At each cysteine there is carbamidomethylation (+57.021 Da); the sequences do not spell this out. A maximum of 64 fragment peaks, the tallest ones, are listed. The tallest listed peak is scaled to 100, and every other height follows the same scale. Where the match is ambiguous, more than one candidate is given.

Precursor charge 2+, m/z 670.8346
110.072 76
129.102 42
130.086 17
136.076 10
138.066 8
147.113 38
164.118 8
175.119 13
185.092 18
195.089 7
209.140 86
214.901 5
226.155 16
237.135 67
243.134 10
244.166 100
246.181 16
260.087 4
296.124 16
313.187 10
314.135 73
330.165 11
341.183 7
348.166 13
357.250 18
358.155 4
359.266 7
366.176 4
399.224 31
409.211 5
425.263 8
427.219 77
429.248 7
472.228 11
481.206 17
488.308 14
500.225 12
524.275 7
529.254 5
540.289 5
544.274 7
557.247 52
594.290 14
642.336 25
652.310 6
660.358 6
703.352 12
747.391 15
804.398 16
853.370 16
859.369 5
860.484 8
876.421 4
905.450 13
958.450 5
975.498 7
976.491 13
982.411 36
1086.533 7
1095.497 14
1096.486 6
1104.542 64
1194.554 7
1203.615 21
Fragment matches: {"209.140": "a2", "110.072": "immonium H", "237.135": "b2", "1104.542": "y10", "129.102": "y1-18", "147.113": "y1", "982.411": "b9", "1203.615": "y11", "130.086": "y1-17", "481.206": "b4", "246.181": "y2", "853.370": "b8", "747.391": "y7", "594.290": "b5", "488.308": "y4", "1095.497": "b10", "348.166": "b3-18", "243.134": "EL internal", "1086.533": "y10-18", "359.266": "y3", "1194.554": "b11", "975.498": "y9", "660.358": "y6", "366.176": "b3", "260.087": "SGD internal"}
Top hit: HVEDISGDELVK (confidence 90%)
Modifications: none; Formula: C57H93N15O22; Monoisotopic mass: 1339.6620 Da; Error: -5.5 ppm; Matched intensity: 48%; Backbone bonds with an ion: 10 of 11; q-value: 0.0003; From protein: polyribonucleotide nucleotidyltransferase (LOC100824934, I1H3D7); Protein positions: 328-339; Organism: Brachypodium distachyon; Measured neutral mass: 1339.655 Da; Order not fixed by the main ion series: G7-D8

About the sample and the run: The origin of the sample is Brachypodium distachyon. Experimental condition: material: leaf; health: healthy; extract: co-immunoprecipitation eluate, in-gel trypsin digest. Cleavage enzyme: trypsin. For these measurements the instrument was Q Exactive HF. The peak lists were processed by MaxQuant, which moves fragments of known charge to their 1+ m/z.